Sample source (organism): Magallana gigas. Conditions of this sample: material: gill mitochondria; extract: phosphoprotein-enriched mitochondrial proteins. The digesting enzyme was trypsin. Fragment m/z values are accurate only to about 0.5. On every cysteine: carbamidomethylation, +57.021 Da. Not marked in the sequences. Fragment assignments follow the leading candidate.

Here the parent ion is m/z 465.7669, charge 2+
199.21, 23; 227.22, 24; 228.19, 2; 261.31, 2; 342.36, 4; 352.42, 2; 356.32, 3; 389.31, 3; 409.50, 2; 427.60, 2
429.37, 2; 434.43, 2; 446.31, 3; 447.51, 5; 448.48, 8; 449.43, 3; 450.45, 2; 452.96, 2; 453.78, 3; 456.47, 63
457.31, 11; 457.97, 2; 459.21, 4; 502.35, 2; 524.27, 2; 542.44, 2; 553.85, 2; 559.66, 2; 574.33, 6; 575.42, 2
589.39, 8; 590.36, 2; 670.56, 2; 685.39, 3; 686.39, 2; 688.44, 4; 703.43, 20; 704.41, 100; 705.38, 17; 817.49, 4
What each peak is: 389.31 = y3; 502.35 = y4; 589.39 = y5; 704.41 = y6; 817.49 = y7; 227.22 = b2; 342.36 = b3; 429.37 = b4; 542.44 = b5; 670.56 = b6; 524.27 = b5-H2O; 199.21 = a2; 456.47 = precursor-H2O++; 590.36 = y5 iso1; 705.38 = y6 iso1
Peptide: IIDSLQNK
Estimated confidence: very strong
Precursor error: +1.1 ppm
Explained intensity: 72%
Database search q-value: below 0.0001
Residues whose order the peaks leave open: N7-K8